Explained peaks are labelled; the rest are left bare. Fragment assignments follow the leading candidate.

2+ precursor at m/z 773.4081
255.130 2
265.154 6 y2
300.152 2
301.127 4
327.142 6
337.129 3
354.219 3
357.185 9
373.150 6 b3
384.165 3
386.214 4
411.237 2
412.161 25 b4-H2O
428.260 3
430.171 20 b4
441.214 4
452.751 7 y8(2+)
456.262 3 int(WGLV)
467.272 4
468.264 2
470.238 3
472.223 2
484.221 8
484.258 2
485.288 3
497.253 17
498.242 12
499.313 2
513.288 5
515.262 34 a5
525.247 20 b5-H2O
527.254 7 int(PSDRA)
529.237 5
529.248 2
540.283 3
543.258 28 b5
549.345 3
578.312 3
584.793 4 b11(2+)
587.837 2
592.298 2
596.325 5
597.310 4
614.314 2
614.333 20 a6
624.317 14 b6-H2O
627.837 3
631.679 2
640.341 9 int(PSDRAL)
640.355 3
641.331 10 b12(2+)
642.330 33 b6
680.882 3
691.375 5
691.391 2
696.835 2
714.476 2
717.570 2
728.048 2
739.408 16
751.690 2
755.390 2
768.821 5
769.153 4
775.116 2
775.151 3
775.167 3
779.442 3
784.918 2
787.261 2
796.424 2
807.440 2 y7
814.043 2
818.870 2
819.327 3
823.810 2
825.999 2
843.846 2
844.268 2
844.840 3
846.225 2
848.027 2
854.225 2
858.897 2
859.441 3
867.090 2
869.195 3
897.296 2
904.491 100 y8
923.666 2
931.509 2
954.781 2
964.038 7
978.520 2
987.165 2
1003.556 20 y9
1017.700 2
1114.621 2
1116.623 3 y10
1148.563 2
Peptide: EGWGLVPSDRALVF (very strong, 99%)
Modifications: none | Elemental formula: C72H108N18O20 | Calculated monoisotopic mass: 1544.7987 Da | Bond coverage: 7 of 13 | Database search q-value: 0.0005 | Residues whose order the peaks leave open: E1-W3, S8-A11, V13-F14

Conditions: Source species: Mus musculus. The sample: material: pancreas; extract: endogenous peptide extract. No protease was used to prepare these peptides. Source instrument: timsTOF HT.